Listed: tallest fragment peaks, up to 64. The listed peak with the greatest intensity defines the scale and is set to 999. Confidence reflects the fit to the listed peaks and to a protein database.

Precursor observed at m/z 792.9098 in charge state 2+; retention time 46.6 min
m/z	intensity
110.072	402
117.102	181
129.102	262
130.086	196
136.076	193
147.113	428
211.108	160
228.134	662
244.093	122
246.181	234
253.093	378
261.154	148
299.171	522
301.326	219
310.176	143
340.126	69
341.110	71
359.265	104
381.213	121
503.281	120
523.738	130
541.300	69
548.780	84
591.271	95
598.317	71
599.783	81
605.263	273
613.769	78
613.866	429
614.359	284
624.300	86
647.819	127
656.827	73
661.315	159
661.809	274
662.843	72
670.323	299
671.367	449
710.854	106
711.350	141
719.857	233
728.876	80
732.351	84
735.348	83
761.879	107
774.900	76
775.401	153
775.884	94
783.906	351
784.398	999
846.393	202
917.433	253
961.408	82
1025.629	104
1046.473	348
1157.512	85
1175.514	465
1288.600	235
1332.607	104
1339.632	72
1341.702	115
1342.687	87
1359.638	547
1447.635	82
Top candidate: QDDGGSPIRHYLVK
Posterior probability: 99%
Molecular formula: C69H109N21O22; Theoretical neutral mass: 1583.8056 Da; Mass error: -0.4 ppm; Matched intensity: 46%; Precursor neutral mass: 1583.805 Da
What each peak is:
m/z 784.398: p-NH3(2+)
m/z 671.367: y12(2+)
m/z 147.113: y1
m/z 110.072: imm(H)
m/z 783.906: p-H2O(2+)
m/z 1046.473: b10-NH3
m/z 670.323: b12(2+)
m/z 661.809: b12-NH3(2+)
m/z 605.263: b11-NH3(2+)
m/z 129.102: y1-H2O
m/z 246.181: y2
m/z 719.857: b13(2+)
m/z 130.086: y1-NH3
m/z 136.076: imm(Y)
m/z 661.315: b12-H2O(2+)
m/z 711.350: b13-NH3(2+)
m/z 523.738: b10-NH3(2+)
m/z 244.093: b2
m/z 710.854: b13-H2O(2+)
m/z 1025.629: y8
m/z 359.265: y3
m/z 728.876: y13(2+)
m/z 1339.632: b12
m/z 341.110: b3-H2O
Probable second peptide in the scan: VQALEEANNDLENK [z=2] - b2 228.134, y2 261.154, b3 299.171, y4 503.281, b5 541.300, y6 732.351, y7 846.393, y8 917.433, y10 1175.514, y11 1288.600, y12 1359.638

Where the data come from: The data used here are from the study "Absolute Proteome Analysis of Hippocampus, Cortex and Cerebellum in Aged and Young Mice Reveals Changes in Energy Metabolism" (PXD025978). The sample was prepared from Mus musculus. Sample conditions: strain: C57BL/10J; extract: SDS lysate, MED FASP LysC and trypsin digest. The protease used was trypsin. Measured on Q Exactive HF (HCD).